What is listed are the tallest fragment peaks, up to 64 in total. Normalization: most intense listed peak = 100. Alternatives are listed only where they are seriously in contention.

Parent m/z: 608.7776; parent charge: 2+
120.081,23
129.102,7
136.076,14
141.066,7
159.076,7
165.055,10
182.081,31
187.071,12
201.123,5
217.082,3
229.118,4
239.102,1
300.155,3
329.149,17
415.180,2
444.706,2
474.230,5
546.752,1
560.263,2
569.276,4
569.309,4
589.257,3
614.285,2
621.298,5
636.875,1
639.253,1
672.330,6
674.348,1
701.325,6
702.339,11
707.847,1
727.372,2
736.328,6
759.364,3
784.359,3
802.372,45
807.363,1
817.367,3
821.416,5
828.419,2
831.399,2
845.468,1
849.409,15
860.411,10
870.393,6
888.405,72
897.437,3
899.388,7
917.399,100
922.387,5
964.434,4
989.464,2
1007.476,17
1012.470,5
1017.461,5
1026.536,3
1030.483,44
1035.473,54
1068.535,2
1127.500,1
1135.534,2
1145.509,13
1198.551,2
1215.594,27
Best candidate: ADIDTRSEFY (99%)
Monoisotopic mass: 1215.5408 Da
Error: -0.1 ppm
Backbone bonds with an ion: 9 of 9
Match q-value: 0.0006
From protein: Actin-related protein 2 (ACTR2, P61160)
Order taken from the database: none
Peaks accounted for: 120.081 = immonium F; 136.076 = immonium Y; 159.076 = a2; 182.081 = y1; 187.071 = b2; 201.123 = internal DI-CO; 217.082 = internal DT; 229.118 = internal DI; 300.155 = b3; 329.149 = y2; 415.180 = b4; 444.706 = b8^2; 474.230 = internal TRSE; 672.330 = b6; 701.325 = y5; 759.364 = b7; 784.359 = y6-H2O; 802.372 = y6; 860.411 = a8; 870.393 = b8-H2O; 888.405 = b8; 899.388 = y7-H2O; 917.399 = y7; 1007.476 = a9; 1012.470 = y8-H2O; 1017.461 = b9-H2O; 1030.483 = y8; 1035.473 = b9; 1127.500 = y9-H2O; 1145.509 = y9

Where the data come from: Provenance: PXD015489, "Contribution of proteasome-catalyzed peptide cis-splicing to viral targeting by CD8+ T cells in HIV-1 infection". The biological source of the sample is Homo sapiens. Conditions of this sample: strain: C8166; material: T cell line cells; treatment: uninfected; extract: HLA class I-bound peptides (W6/32 immunoprecipitation). No protease was used to prepare these peptides. Spectra from Orbitrap Fusion Lumos.